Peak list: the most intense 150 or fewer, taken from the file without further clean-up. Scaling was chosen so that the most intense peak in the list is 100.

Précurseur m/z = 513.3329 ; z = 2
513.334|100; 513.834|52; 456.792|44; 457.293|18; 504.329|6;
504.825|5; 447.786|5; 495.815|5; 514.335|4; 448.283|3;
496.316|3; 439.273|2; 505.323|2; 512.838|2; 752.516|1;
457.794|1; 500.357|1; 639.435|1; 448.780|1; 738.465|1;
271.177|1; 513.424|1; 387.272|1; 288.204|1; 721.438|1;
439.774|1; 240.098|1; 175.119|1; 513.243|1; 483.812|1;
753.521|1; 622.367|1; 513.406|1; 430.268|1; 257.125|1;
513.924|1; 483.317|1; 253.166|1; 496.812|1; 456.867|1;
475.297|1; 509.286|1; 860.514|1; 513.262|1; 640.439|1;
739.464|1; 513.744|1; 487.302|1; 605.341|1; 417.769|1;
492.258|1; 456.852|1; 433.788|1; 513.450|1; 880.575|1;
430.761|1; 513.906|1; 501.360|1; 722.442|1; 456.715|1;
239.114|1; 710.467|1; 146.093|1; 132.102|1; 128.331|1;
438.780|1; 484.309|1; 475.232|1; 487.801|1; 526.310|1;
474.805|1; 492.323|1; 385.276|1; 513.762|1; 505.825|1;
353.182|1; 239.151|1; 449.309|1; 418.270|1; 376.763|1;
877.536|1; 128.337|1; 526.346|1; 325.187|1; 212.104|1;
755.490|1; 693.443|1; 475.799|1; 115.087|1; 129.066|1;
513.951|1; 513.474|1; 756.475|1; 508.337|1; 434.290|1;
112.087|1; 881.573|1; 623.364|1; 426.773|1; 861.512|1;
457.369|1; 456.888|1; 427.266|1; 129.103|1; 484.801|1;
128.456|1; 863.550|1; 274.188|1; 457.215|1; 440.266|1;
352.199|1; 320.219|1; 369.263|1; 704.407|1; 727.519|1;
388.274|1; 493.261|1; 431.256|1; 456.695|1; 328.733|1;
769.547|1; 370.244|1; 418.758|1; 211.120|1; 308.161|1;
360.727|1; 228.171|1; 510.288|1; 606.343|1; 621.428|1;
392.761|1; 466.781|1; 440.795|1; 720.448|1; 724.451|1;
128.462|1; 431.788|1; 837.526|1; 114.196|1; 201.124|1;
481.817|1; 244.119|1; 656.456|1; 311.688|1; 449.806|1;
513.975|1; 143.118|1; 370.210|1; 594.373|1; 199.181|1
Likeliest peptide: QQLRLVRI [0.99]
Calculated mass: 1024.6505 Da
Matched intensity: 45%
Backbone bonds with an ion: 7 of 7
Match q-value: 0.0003
Neutral mass: 1024.651 Da
Order not shown by the fragments: none
Matched peaks: y1 at 132.102, y2 at 288.204, y3 at 387.272, y4 at 500.357, y5 at 656.456, y5(2+) at 328.733, y6 at 769.547, y6(2+) at 385.276, y7(2+) at 449.309, b2 at 257.125, b3 at 370.210, b4 at 526.310, b6 at 738.465, b7(2+) at 447.786, y2-NH3 at 271.177, y3-H2O at 369.263, y3-NH3 at 370.244, y5-NH3 at 639.435, y5-NH3(2+) at 320.219, y6-NH3 at 752.516, y6-NH3(2+) at 376.763, y7-NH3 at 880.575, y7-NH3(2+) at 440.795, b2-H2O at 239.114, b2-NH3 at 240.098, b3-H2O at 352.199, b3-NH3 at 353.182, b4-NH3 at 509.286, b5-NH3 at 622.367, b5-NH3(2+) at 311.688, b6-H2O at 720.448, b6-NH3 at 721.438, b6-H2O(2+) at 360.727, b7-NH3 at 877.536, b7-H2O(2+) at 438.780, b7-NH3(2+) at 439.273, a6 at 710.467, precursor-H2O(2+) at 504.329, precursor(2+) at 513.334, imm. R-NH3 at 112.087, y3 13C at 388.274, b7-NH3(2+) 13C at 439.774, y7(2+) 13C at 449.806, y4 13C at 501.360, b4-NH3 13C at 510.288, y5-NH3 13C at 640.439, b6-NH3 13C at 722.442, b6 13C at 739.464, y6-NH3 13C at 753.521, y7-NH3 13C at 881.573

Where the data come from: The sample material stems from Homo sapiens. Recorded for this sample: extract: HLA-I bound peptides (immunoprecipitation). Protease treatment was omitted before the peptides were measured. MS instrument: Orbitrap Fusion Lumos | fragmentation: HCD.